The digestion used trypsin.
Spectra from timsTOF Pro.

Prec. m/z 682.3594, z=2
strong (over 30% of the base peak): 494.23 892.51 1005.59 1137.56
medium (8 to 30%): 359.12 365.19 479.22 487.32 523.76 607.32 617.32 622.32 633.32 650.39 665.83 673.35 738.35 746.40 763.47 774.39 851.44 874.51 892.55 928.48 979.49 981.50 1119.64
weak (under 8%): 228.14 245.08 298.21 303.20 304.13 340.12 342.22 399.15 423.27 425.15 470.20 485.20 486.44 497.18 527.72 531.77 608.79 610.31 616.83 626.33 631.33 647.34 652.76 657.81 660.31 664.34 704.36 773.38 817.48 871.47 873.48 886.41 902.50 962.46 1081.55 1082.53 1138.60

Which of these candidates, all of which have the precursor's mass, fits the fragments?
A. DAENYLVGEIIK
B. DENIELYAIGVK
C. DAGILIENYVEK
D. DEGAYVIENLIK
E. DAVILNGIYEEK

B, DENIELYAIGVK. How many b and y ions match? 0 for A, 9 for B, 0 for C, 3 for D and 0 for E.

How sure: 99%
Annotated peaks: y3 (303.20), y5 (487.32), y6 (650.39), y7 (763.47), y8 (892.51), y9 (1005.59), y10 (1119.64), b2 (245.08), b3 (359.12), precursor-H2O++ (673.35)